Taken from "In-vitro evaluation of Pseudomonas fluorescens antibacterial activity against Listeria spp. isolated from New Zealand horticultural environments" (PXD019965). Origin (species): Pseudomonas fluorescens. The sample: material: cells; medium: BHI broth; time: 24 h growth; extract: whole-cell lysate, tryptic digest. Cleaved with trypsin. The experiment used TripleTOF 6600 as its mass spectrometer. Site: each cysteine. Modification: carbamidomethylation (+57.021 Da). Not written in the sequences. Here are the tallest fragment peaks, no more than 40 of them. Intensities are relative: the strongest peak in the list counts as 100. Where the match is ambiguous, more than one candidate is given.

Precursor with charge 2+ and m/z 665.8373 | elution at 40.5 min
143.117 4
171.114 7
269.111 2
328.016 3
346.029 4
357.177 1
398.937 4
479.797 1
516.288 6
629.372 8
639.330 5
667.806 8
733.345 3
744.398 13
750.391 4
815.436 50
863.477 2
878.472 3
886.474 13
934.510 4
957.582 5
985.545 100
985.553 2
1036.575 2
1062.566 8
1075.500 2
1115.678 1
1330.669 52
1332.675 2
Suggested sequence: MHQAIAVYQNR 90%
Elemental formula: C57H91N19O16S
Theoretical neutral mass: 1329.6612 Da
Matched intensity: 22%
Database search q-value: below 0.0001
Observed mass: 1329.660 Da
Residues whose order the peaks leave open: M1-H2, A6-R11
Matched peaks: 750.391 -> y6, 863.477 -> y7, 934.510 -> y8, 1062.566 -> y9, 269.111 -> b2, 1330.669 -> precursor